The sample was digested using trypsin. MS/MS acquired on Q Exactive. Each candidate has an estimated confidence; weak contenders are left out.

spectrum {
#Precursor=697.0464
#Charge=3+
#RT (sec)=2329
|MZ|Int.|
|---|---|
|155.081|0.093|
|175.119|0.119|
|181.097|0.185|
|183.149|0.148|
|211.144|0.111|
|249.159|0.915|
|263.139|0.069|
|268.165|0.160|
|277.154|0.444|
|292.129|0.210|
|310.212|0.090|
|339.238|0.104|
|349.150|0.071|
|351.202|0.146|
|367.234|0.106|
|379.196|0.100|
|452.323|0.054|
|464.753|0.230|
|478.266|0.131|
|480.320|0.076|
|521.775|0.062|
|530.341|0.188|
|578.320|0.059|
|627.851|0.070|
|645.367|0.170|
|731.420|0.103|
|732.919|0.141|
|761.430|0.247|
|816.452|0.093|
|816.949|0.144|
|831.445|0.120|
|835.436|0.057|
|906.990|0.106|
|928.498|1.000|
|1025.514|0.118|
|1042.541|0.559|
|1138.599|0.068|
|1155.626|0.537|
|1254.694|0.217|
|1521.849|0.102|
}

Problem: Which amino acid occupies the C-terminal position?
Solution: R = arginine.

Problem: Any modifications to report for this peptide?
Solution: The answer is no.

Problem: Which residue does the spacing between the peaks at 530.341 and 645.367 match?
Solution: The gap is 115.026, which matches aspartate (D), residue mass 115.027.

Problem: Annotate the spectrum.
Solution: y1 = 175.119, y4 = 530.341, y5 = 645.367, y6 = 831.445, y7 = 928.498, y7^2 = 464.753, y8 = 1042.541, y8^2 = 521.775, y9 = 1155.626, y9^2 = 578.320, y10 = 1254.694, y10^2 = 627.851, y12^2 = 732.919, y13 = 1521.849, y13^2 = 761.430, y15^2 = 906.990, b2 = 277.154, b7 = 835.436, y8-17 = 1025.514, y9-17 = 1138.599, y14-18^2 = 816.452, y14-17^2 = 816.949, a2 = 249.159, int. GP = 155.081, int. PI-28 = 183.149, int. PI = 211.144, int. GPI = 268.165, int. YQ = 292.129, int. PIV = 310.212, int. YQG = 349.150, int. GPIV = 367.234

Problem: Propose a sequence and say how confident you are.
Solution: YLYQGPIVLNPWDQVKR
Estimated confidence: near certain

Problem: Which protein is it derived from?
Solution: Alpha-S2-casein (CSN1S2, P02663, Bos taurus), residues 113 to 129; number of other genes with the same peptide: 2.

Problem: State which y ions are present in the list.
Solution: y1, y4, y5, y6, y7, y8, y9, y10, y12, y13 and y15.